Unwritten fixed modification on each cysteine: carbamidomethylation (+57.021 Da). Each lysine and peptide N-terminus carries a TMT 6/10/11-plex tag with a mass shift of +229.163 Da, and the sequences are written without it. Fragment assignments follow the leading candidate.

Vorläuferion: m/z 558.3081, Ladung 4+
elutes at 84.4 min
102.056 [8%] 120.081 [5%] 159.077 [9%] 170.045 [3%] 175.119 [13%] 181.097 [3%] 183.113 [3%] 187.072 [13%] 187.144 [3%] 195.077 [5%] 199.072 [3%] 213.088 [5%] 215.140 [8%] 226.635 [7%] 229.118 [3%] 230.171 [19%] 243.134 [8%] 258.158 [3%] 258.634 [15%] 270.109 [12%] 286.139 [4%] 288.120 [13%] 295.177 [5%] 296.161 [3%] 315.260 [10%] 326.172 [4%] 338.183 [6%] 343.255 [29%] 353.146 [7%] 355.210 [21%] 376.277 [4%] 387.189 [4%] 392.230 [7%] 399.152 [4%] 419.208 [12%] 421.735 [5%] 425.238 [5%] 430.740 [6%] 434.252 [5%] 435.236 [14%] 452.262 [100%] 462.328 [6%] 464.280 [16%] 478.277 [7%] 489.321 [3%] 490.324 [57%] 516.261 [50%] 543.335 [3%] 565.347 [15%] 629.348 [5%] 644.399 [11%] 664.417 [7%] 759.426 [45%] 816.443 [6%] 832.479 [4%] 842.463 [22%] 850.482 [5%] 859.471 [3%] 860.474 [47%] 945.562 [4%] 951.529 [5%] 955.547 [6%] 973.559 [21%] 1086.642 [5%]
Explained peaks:
102.056  imm E
120.081  imm F
159.077  internal TG
175.119  y1
187.072  internal GE
187.144  internal TI-CO
215.140  internal TI
226.635  y4-CH4SO^2+
229.118  internal EV
230.171  tag ion
243.134  internal LE
258.158  y2-CH4SO
258.634  y4^2+
270.109  internal PGD
286.139  internal GEV
288.120  internal ETG
315.260  a1
343.255  b1
355.210  y3-CH4SO
387.189  internal GDTI
419.208  y3
452.262  y4-CH4SO
462.328  a2
490.324  b2
516.261  y4
565.347  y5-CH4SO
629.348  y5
644.399  b4
664.417  y6-CH4SO
759.426  b5
832.479  a6
842.463  b6-H2O
850.482  y8-CH4SO
860.474  b6
945.562  a7
951.529  y9-CH4SO
955.547  b7-H2O
973.559  b7
1086.642  b8
Putative peptide: IFPGDTILETGEVIPPM[+15.9949]R
ID confidence: almost certain, 99%
Formula: C98[13C]4H165N22[15N]O30S
Theoretical neutral mass: 2229.1918 Da
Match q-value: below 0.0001
Protein: NADH dehydrogenase [ubiquinone] 1 beta subcomplex subunit 6 (Ndufb6, Q3UIU2)
Precursor neutral mass: 2229.203 Da
Residues the ladder does not order: P3-G4, E9-V13, P16-M17

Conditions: The sample analysed here came from Mus musculus. Protein digestion was performed with trypsin. Mass spectrometer: Q Exactive HF.